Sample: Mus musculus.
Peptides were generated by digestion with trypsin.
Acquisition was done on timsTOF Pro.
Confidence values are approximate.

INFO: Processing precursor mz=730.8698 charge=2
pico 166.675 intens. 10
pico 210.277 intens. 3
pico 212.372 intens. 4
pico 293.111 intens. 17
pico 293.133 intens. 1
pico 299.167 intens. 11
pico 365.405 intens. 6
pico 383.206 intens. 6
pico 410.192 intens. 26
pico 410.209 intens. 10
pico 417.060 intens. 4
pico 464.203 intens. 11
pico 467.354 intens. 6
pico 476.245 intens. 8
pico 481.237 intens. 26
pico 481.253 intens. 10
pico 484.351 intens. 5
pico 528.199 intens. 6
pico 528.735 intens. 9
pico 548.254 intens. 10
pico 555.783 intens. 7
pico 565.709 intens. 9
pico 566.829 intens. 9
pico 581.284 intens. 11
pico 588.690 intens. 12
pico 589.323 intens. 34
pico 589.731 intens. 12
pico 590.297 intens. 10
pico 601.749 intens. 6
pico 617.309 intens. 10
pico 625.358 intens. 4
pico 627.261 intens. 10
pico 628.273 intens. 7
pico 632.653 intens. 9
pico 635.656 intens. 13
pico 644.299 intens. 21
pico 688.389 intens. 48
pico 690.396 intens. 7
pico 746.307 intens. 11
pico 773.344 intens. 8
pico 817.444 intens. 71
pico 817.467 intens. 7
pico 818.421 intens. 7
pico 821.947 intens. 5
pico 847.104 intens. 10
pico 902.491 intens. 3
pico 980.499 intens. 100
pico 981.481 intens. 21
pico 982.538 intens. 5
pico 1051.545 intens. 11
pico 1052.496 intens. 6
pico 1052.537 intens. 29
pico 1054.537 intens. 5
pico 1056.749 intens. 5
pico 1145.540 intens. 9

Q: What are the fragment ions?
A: 476.25 [y4]; 589.32 [y5]; 688.39 [y6]; 817.44 [y7]; 980.50 [y8]; 1051.55 [y9]; 590.30 [y10(2+)]; 410.21 [b4]; 481.24 [b5]; 644.30 [b6]; 773.34 [b7]; 581.28 [y10-18(2+)]; 617.31 [y11-17(2+)]; 464.20 [b5-17]; 627.26 [b6-17]; 1054.54 [b10-18]; 293.11 [int(YE)]

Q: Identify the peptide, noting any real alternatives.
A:
1. [Gln->pyro-Glu]-QVAQAYEVLSDVR (confidence 0.99)

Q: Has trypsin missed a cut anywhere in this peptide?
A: Zero.

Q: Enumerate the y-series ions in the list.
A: y4, y5, y6, y7, y8, y9 and y10.